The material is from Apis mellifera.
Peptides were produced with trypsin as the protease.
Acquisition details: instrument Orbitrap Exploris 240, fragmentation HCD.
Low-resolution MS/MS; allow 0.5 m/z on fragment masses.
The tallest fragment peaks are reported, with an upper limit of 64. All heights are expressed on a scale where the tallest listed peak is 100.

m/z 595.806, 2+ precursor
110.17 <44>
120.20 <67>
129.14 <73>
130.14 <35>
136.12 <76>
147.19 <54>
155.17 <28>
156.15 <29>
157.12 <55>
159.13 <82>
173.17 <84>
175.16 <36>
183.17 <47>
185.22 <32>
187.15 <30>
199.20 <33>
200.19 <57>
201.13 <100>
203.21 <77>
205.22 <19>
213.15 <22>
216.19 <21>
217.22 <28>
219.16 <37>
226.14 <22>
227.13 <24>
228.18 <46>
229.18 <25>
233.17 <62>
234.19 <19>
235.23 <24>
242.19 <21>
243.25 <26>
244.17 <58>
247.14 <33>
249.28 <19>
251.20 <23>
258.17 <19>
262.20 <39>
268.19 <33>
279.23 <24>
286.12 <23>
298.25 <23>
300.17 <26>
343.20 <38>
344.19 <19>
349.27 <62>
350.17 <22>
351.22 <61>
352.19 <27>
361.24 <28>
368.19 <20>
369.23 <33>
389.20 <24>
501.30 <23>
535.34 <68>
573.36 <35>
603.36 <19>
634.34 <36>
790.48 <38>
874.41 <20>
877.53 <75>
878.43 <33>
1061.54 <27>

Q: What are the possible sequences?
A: EAISGVVWSDK
Estimated confidence: very high
Could also be: none in contention

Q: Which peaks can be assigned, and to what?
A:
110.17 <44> n/a
120.20 <67> n/a
129.14 <73> y1-H2O
130.14 <35> n/a
136.12 <76> n/a
147.19 <54> y1
155.17 <28> n/a
156.15 <29> n/a
157.12 <55> n/a
159.13 <82> Imm-W
173.17 <84> a2
175.16 <36> n/a
183.17 <47> b2-H2O
185.22 <32> n/a
187.15 <30> n/a
199.20 <33> n/a
200.19 <57> n/a
201.13 <100> b2
203.21 <77> n/a
205.22 <19> n/a
213.15 <22> n/a
216.19 <21> n/a
217.22 <28> n/a
219.16 <37> n/a
226.14 <22> n/a
227.13 <24> n/a
228.18 <46> n/a
229.18 <25> n/a
233.17 <62> n/a
234.19 <19> n/a
235.23 <24> n/a
242.19 <21> n/a
243.25 <26> n/a
244.17 <58> n/a
247.14 <33> n/a
249.28 <19> n/a
251.20 <23> n/a
258.17 <19> n/a
262.20 <39> y2
268.19 <33> n/a
279.23 <24> n/a
286.12 <23> a3
298.25 <23> n/a
300.17 <26> n/a
343.20 <38> n/a
344.19 <19> n/a
349.27 <62> y3
350.17 <22> y3 13C
351.22 <61> n/a
352.19 <27> n/a
361.24 <28> n/a
368.19 <20> n/a
369.23 <33> n/a
389.20 <24> n/a
501.30 <23> n/a
535.34 <68> y4
573.36 <35> n/a
603.36 <19> n/a
634.34 <36> y5
790.48 <38> y7
874.41 <20> n/a
877.53 <75> y8
878.43 <33> y8 13C
1061.54 <27> y10

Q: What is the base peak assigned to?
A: m/z 201.13 is due to b2, that is, the first 2 residues (EA), charge 1+.

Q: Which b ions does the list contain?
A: b2.

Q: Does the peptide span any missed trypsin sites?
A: None.

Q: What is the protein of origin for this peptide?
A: Ribosome biogenesis protein WDR12 homolog (LOC413404, A0A7M7R6G5), residues 262 to 272.